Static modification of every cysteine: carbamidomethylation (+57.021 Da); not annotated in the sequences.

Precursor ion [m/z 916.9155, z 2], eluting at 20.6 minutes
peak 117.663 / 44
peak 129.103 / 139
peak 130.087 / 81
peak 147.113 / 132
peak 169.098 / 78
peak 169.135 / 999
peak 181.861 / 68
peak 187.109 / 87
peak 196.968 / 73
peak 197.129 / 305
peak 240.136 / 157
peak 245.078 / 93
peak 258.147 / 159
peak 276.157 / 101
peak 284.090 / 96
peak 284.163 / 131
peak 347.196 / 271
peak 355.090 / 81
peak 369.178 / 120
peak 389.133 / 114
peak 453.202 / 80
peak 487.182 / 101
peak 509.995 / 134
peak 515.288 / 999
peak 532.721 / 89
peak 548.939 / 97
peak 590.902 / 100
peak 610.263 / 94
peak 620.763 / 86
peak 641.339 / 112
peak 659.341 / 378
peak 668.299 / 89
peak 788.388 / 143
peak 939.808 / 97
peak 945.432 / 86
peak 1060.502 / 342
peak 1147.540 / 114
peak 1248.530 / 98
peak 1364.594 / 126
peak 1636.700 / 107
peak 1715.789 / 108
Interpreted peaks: y1 +K 147.113 | y2 +E 276.157 | y3 +A 347.196 | y5 +PA 515.288 | y7 +GS 659.341 | y8 +E 788.388 | y11 +GNT 1060.502 | y12 +S 1147.540 | y17 1636.700 | b2 +PV 197.129 | b3 +S 284.163 | y1-H2O 129.103 | y1-NH3 130.087 | y2-H2O 258.147 | y7-H2O 641.339 | b5-NH3 453.202 | b7-H2O 668.299 | a2 169.135 | PA internal 169.098 | VS internal 187.109 | PAA internal 240.136 | Q[Deamidated]D internal 245.078 | PAAE internal 369.178 | SGQ[Deamidated]D internal 389.133
Best candidate: PVSGQ[Deamidated]DTSGNTEGSPAAEK [firm, 98%]
Modified residues: deamidation on Q5; Calculated mass: 1831.8072 Da; Precursor mass error: +5.1 ppm; Cleavages seen: 10 of 18; Taxon: Homo sapiens; Residues the ladder does not order: P1-V2, G4-T7, G9-T11, G13-S14, P15-A16

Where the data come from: Organism of origin: Homo sapiens. The proteins underwent trypsin digestion. Method used for fragmentation: HCD.